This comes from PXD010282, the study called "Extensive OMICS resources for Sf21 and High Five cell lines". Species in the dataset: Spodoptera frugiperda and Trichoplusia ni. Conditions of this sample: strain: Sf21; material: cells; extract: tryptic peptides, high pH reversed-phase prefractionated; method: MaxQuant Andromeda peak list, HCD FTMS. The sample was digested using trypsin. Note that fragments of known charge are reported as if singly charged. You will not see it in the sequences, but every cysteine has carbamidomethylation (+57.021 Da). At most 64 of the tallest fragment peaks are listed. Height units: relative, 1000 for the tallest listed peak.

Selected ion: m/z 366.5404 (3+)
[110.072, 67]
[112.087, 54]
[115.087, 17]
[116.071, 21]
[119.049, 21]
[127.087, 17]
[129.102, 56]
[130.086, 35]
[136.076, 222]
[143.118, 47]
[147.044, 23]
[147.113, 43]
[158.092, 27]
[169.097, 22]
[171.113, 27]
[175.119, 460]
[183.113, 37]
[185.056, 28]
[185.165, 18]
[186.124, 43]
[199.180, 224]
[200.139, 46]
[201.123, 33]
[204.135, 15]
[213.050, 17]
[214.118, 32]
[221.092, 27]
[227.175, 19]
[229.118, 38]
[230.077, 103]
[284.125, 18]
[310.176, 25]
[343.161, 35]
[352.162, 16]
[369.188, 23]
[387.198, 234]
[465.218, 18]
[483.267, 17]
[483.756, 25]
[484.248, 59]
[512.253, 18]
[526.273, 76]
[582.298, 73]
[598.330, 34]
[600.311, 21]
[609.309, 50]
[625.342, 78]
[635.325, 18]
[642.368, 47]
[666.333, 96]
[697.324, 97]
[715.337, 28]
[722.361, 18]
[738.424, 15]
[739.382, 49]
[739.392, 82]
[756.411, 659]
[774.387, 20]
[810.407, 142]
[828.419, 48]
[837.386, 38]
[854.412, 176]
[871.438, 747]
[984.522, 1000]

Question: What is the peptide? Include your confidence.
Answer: IIDNVRPDR [confident, 99%]

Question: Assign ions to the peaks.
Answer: 984.522 -> y8 | 871.438 -> y7 | 756.411 -> y6 | 175.119 -> y1 | 387.198 -> y3 | 199.180 -> a2 | 854.412 -> y7-NH3 | 230.077 -> DN internal | 625.342 -> y5-NH3 | 526.273 -> y4-NH3 | 484.248 -> y8-NH3^2 | 112.087 -> imm. R-NH3 | 739.382 -> y6-NH3 | 642.368 -> y5 | 186.124 -> NV-CO internal | 229.118 -> ID internal | 343.161 -> IDN internal | 201.123 -> ID-CO internal | 214.118 -> NV internal | 158.092 -> y1-NH3 | 483.756 -> y8-H2O^2 | 369.188 -> y3-H2O | 227.175 -> b2

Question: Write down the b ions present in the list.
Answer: b2.

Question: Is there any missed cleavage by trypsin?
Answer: There are none.

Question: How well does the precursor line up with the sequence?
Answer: +0.4 ppm, based on a calculated m/z of 366.5402.